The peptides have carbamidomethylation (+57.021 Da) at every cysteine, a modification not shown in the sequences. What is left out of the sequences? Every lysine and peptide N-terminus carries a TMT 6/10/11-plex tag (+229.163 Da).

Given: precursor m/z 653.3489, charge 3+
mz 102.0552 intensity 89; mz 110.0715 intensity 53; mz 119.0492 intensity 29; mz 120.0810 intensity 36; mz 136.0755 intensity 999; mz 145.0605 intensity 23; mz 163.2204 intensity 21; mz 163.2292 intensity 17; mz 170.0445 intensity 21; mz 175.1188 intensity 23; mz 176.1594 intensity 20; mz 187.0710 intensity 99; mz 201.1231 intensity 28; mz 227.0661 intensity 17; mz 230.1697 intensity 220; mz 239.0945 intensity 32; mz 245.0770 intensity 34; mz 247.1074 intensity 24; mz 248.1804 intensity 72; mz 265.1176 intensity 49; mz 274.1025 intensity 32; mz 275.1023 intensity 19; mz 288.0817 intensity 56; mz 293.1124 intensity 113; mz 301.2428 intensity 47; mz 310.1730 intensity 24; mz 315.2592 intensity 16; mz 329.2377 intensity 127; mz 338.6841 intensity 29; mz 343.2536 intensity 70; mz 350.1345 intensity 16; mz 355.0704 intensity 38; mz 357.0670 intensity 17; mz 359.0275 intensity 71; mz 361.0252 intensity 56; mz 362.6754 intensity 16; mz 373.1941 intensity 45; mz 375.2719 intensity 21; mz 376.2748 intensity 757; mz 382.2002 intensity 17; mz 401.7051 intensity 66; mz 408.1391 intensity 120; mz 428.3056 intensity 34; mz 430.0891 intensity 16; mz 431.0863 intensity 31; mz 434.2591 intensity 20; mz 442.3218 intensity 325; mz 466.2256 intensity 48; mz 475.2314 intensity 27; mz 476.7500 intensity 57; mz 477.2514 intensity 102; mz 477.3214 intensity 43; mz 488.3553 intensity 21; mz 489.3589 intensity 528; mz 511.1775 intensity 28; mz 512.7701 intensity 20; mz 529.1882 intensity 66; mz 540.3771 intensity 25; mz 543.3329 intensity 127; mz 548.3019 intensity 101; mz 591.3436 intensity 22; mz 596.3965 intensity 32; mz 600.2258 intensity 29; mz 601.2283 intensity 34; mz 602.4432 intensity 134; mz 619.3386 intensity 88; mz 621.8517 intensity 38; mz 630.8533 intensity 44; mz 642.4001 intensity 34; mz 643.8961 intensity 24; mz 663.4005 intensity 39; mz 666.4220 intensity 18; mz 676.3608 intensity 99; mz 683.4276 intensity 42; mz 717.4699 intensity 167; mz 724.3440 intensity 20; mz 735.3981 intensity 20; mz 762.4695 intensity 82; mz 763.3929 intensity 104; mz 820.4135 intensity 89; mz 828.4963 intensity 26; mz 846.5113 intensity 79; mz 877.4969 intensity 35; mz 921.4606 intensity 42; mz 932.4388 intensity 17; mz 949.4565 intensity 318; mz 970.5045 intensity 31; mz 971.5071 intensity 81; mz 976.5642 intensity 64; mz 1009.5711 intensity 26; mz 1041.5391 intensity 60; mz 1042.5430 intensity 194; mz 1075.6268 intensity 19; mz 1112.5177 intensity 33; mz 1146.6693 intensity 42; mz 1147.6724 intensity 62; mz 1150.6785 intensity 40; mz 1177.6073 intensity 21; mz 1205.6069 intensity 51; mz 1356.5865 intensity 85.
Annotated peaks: y1 +K (376.2748) | y2 +I (489.3589) | y3 +L (602.4432) | y4 +D (717.4699) | y5 +E (846.5113) | y6 +Y (1009.5711) | b2 +GF (434.2591) | b3 +N (548.3019) | b4 +A (619.3386) | b5 +G (676.3608) | b6 +S (763.3929) | b7 +G (820.4135) | b8 +E (949.4565) | b9 +Y (1112.5177) | b11 +ED (1356.5865) | y5-H2O (828.4963) | a4 (591.3436) | a6 (735.3981) | a8 (921.4606) | int(GS) (145.0605) | int(GE) (187.0710) | int(ED-H2O) (227.0661) | int(ED) (245.0770) | int(EY-CO) (265.1176) | int(SGE) (274.1025) | int(EY-H2O) (275.1023) | int(EY) (293.1124) | int(GEY) (350.1345) | int(YED) (408.1391) | immonium E (102.0552) | immonium F (120.0810) | immonium Y (136.0755) | cleaved tag (230.1697)
Peptide: GFNAGSGEYEDLIK
Chance of being right: 99%
Alternatives: none found
Modified residues: only the fixed ones; Calculated monoisotopic mass: 1957.0199 Da; Share of listed intensity explained: 59%; Bond coverage: 12 of 13; Protein's organism: Oceanidesulfovibrio marinus; Observed mass: 1957.025 Da; Peptide ends: one end was not made by the enzyme; Residues the ladder does not order: G1-F2

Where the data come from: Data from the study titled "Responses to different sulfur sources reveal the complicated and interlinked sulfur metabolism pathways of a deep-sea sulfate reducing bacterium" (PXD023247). Sample: Oceanidesulfovibrio marinus. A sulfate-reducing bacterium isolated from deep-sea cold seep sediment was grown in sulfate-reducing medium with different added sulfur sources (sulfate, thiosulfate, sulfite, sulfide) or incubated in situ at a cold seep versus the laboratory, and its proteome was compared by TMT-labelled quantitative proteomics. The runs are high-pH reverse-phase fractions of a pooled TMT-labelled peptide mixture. Digestion was done with trypsin. Fragmentation was carried out by HCD, with Q Exactive Plus as the instrument.